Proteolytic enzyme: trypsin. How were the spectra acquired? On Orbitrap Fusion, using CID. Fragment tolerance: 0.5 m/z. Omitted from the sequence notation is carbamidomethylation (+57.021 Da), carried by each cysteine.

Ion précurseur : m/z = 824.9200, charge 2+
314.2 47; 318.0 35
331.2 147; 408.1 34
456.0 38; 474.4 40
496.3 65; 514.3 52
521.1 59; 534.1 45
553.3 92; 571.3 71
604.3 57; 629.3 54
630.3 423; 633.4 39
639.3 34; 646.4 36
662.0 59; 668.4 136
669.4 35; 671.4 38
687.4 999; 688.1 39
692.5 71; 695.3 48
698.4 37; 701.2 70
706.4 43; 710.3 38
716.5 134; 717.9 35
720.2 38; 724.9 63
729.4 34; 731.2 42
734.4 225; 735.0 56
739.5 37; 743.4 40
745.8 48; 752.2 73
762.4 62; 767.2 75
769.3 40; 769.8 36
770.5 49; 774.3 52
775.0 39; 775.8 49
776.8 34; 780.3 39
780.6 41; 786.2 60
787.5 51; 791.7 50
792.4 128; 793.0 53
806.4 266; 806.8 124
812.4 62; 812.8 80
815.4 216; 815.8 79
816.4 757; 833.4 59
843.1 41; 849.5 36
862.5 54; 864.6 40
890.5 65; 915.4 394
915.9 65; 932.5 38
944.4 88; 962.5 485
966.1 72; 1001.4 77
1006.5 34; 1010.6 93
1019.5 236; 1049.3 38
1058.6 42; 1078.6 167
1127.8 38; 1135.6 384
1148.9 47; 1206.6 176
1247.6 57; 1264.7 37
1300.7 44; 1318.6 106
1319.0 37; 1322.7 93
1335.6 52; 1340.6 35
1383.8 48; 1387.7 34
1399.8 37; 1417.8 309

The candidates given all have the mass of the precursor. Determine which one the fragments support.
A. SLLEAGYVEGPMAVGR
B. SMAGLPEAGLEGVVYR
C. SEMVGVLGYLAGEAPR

A (SLLEAGYVEGPMAVGR). Match counts for b and y ions: 22 for A, 0 for B and 2 for C.

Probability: 0.99
Labelled peaks:
| m/z | ion |
|---|---|
| 687.4 | y7 |
| 816.4 | y8 |
| 962.5 | b9 |
| 630.3 | y6 |
| 915.4 | y9 |
| 1135.6 | y11 |
| 1417.8 | b14 |
| 1019.5 | b10 |
| 734.4 | b7 |
| 815.4 | b8-H2O |
| 1206.6 | y12 |
| 1078.6 | y10 |
| 331.2 | y3 |
| 668.4 | y13++ |
| 716.5 | b7-H2O |
| 1318.6 | b13 |
| 553.3 | b6-H2O |
| 944.4 | b9-H2O |
| 571.3 | b6 |
| 496.3 | b5-H2O |
| 833.4 | b8 |
| 1247.6 | b12 |
| 514.3 | b5 |
| 1335.6 | y13 |
| 1300.7 | b13-H2O |
| 706.4 | a7 |